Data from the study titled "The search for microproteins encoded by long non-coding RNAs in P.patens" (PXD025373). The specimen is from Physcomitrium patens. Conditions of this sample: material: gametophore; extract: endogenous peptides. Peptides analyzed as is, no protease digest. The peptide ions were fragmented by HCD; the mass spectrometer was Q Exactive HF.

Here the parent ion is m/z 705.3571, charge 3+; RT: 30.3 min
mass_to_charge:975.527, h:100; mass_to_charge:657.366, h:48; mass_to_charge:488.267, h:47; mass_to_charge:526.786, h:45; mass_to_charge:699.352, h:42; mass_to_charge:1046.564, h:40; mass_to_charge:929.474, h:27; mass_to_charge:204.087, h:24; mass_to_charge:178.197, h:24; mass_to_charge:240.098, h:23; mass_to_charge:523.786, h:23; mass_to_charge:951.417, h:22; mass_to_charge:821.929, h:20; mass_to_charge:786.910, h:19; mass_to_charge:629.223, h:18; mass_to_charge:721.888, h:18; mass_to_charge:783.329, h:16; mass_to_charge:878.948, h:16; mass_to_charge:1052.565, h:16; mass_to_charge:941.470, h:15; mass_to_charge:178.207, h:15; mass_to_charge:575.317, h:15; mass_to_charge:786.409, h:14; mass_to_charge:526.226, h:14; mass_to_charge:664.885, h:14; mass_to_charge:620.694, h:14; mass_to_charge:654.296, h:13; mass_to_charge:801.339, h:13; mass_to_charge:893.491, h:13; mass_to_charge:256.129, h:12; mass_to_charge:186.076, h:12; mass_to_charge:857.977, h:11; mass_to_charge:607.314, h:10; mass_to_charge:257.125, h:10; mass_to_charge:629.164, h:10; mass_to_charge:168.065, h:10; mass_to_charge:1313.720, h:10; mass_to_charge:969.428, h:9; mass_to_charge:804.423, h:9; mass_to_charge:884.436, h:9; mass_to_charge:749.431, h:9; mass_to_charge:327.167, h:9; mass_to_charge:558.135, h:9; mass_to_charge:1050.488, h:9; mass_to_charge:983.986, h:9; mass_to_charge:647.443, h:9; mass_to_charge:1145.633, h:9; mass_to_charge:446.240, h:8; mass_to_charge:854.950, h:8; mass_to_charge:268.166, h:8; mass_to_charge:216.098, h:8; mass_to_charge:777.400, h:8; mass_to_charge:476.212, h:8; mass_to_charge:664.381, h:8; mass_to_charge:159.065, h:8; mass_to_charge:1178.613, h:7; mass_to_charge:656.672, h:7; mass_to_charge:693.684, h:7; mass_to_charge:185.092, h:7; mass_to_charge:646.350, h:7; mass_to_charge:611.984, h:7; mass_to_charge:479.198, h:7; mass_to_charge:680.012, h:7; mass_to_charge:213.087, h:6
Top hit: QQTNAEEPAVAPETTRFPK
Match confidence: 0.99
Other contenders: none
Modifications: none
Calculated monoisotopic mass: 2113.0440 Da
Measured neutral mass: 2113.049 Da
Labelled peaks: 749.431: y6; 975.527: y8; 488.267: y8^2+; 1046.564: y9; 523.786: y9^2+; 1145.633: y10; 1313.720: y12; 657.366: y12^2+; 721.888: y13^2+; 786.409: y14^2+; 821.929: y15^2+; 878.948: y16^2+; 929.474: y17^2+; 257.125: b2; 801.339: b7; 969.428: b9; 777.400: y14-H2O^2+; 240.098: b2-NH3; 526.226: b5-NH3; 783.329: b7-H2O; 951.417: b9-H2O; 1050.488: b10-H2O; 699.352: prec-H2O^3+; 216.098: internal TN; 268.166: internal PAV; 786.910: y14^2+ 13C